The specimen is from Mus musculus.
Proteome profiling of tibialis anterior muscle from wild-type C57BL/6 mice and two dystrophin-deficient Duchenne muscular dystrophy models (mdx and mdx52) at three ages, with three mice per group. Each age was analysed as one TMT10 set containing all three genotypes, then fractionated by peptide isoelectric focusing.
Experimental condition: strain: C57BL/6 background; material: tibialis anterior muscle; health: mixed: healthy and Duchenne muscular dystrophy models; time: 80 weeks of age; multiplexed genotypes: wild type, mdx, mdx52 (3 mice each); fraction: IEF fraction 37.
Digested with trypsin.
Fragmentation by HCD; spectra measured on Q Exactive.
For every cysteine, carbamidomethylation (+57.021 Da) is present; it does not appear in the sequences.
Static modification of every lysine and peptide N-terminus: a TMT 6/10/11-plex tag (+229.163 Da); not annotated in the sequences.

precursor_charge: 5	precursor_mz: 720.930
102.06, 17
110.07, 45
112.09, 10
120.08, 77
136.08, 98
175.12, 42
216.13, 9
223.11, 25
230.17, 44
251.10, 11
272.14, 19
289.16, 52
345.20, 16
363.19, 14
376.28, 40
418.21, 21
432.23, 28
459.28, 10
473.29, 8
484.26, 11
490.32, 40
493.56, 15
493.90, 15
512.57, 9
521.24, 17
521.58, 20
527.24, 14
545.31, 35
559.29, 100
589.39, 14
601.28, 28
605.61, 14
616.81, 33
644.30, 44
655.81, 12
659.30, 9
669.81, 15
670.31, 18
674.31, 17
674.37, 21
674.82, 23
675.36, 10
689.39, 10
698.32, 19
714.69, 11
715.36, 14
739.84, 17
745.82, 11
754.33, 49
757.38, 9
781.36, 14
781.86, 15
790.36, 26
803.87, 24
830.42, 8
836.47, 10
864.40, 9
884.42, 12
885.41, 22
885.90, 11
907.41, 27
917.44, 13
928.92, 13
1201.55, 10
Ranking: {"DSIESSSHEHGTTFSYVCDDGFRIPEENR": "99%"}
Modified residues: only the fixed ones
Matched intensity: 68%
Bond coverage: 16 of 28
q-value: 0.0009
Protein: Complement factor H (Cfh, P06909)
Precursor neutral mass: 3599.614 Da
Residues the ladder does not order: E4-E9, T12-F14, S15-Y16, C18-D19, G21-R23, P25-E26
Identified fragments:
y1: 175.12
y2: 289.16
y3: 418.21
y5: 644.30
y6: 757.38
y9^2: 559.29
y10^2: 616.81
y12^2: 754.33
y13^2: 803.87
y15^2: 928.92
b1: 345.20
b2: 432.23
b3: 545.31
b9: 1201.55
b9^2: 601.28
b10^2: 669.81
b11^2: 698.32
y2-NH3: 272.14
y12-NH3^2: 745.82
b6-H2O: 830.42
b7-H2O: 917.44
b12-H2O^2: 739.84
b13-H2O^2: 790.36
b15-H2O^2: 907.41
internal SY-CO: 223.11
internal SY: 251.10
E immonium: 102.06
H immonium: 110.07
R-NH3 immonium: 112.09
F immonium: 120.08
Y immonium: 136.08
whole tag: 230.17
b10^2 13C: 670.31